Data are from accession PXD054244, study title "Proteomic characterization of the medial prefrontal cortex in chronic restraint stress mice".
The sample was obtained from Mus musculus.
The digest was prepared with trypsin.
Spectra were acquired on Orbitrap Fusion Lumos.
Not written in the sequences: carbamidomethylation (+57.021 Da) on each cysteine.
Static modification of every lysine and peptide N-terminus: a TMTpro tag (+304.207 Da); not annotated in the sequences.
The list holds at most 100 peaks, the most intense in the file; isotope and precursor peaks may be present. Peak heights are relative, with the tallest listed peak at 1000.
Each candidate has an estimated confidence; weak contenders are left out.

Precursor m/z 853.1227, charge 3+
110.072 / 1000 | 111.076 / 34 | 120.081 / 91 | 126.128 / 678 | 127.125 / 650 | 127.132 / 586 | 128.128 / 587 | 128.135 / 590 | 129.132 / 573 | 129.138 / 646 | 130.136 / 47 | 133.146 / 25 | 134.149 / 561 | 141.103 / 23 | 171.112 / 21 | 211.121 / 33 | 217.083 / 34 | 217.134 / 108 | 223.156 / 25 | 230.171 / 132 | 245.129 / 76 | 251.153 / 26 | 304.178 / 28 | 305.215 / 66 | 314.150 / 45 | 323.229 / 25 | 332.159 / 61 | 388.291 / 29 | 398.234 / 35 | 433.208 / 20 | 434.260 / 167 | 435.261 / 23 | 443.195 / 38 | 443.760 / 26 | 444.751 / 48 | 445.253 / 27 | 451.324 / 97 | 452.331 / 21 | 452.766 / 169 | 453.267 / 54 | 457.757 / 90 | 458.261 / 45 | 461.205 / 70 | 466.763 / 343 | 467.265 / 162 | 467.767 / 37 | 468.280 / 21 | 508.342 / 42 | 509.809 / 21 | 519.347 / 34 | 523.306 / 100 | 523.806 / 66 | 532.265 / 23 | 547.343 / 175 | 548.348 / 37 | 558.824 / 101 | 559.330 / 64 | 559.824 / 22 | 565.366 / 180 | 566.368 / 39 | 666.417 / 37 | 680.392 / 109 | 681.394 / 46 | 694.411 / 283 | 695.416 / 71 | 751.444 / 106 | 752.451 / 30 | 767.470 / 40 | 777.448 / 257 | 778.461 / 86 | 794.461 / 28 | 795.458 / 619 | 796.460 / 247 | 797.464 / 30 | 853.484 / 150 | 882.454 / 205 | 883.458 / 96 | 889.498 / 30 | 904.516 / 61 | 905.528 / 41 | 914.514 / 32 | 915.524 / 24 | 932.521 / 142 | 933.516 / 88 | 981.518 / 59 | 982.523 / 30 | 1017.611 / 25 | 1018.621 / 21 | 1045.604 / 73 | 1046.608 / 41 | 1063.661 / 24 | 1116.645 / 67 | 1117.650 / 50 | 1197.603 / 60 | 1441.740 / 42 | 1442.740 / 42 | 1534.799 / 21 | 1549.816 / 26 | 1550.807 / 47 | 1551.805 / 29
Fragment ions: [(110.07, "immonium H"), (111.08, "immonium H M+1"), (120.08, "immonium F"), (126.13, "reporter ion"), (127.13, "reporter ion"), (127.13, "reporter ion"), (128.13, "reporter ion"), (128.14, "reporter ion"), (129.13, "reporter ion"), (129.14, "reporter ion"), (130.14, "reporter ion"), (133.15, "reporter ion"), (134.15, "reporter ion"), (217.08, "int. SE"), (217.13, "int. PF-CO"), (223.16, "int. HL-CO"), (245.13, "int. PF"), (251.15, "int. HL"), (305.22, "tag ion"), (434.26, "b1"), (435.26, "b1 M+1"), (451.32, "y1"), (452.33, "y1 M+1"), (457.76, "b5-H2O(2+)"), (458.26, "b5-H2O(2+) M+1"), (461.21, "int. PFSE"), (466.76, "b5(2+)"), (467.27, "b5(2+) M+1"), (467.77, "b5(2+) M+2"), (508.34, "y2"), (519.35, "a2"), (523.31, "b6(2+)"), (523.81, "b6(2+) M+1"), (547.34, "b2"), (548.35, "b2 M+1"), (558.82, "b7(2+)"), (559.33, "b7(2+) M+1"), (565.37, "y3"), (566.37, "y3 M+1"), (666.42, "a3"), (680.39, "y4"), (681.39, "y4 M+1"), (694.41, "b3"), (695.42, "b3 M+1"), (767.47, "a4"), (777.45, "b4-H2O"), (795.46, "b4"), (796.46, "b4 M+1"), (797.46, "b4 M+2"), (882.45, "y6"), (883.46, "y6 M+1"), (914.51, "b5-H2O"), (915.52, "b5-H2O M+1"), (932.52, "b5"), (981.52, "y7"), (982.52, "y7 M+1"), (1017.61, "a6"), (1018.62, "a6 M+1"), (1045.60, "b6"), (1046.61, "b6 M+1"), (1116.65, "b7"), (1117.65, "b7 M+1"), (1197.60, "y9")]
Proposed peptide: EIFTHLAPFSEVSDDGGK
Chance of being right: 99%
Also possible: n/a
Mods: only the fixed ones
Elemental formula: C103[13C]14H179N23[15N]4O36
Monoisotopic mass: 2556.3357 Da
Intensity explained: 86%
Bond coverage: 14 of 17
Measured neutral mass: 2556.346 Da